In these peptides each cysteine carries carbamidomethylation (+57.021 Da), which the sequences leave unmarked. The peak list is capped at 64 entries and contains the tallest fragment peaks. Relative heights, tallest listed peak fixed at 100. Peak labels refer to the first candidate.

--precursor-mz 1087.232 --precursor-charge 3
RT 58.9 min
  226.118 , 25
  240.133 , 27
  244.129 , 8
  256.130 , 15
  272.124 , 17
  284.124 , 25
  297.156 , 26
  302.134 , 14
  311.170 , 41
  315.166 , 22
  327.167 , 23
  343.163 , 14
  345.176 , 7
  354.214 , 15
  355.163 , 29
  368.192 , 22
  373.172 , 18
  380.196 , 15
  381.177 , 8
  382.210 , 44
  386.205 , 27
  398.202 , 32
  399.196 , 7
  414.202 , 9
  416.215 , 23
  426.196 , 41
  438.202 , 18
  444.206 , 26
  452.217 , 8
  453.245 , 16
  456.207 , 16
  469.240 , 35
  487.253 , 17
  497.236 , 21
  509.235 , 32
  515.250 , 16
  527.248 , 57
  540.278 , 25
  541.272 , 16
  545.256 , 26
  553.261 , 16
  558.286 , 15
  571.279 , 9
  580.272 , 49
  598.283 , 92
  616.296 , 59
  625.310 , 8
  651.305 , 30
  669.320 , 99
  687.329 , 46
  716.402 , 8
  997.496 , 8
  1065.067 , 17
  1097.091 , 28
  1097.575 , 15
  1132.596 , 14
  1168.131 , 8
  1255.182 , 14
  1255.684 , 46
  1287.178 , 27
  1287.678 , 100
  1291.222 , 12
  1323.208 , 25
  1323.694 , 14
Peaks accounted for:
  1287.178 y26(2+)
  272.124 b3 +AAE
  373.172 b4 +T
  444.206 b5 +A
  545.256 b6 +T
  616.296 b7 +A
  687.329 b8 +A
  997.496 b12
  438.202 y8-H2O(2+)
  1255.182 y26-CH4SO(2+)
  355.163 b4-H2O
  426.196 b5-H2O
  527.248 b6-H2O
  598.283 b7-H2O
  669.320 b8-H2O
  244.129 a3
  345.176 a4
  416.215 a5
  240.133 internal-AAP
  284.124 internal-AET-H2O
  302.134 internal-AET
  311.170 internal-AAPA
  315.166 internal-ATAA
  327.167 internal-TQP
  382.210 internal-PAAAA
Peptide: AAETATAAPAAAAPAAPAPLEVSPLRGTTQPM(ox)SR
Estimated probability: 0.60
Competing matches: anything else [0.40]
Observed mass: 3258.674 Da

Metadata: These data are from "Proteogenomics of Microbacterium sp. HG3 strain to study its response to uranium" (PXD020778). Sample from Microbacterium sp. Sample conditions: strain: HG3. Cleaved with trypsin. Instrument | Q Exactive HF.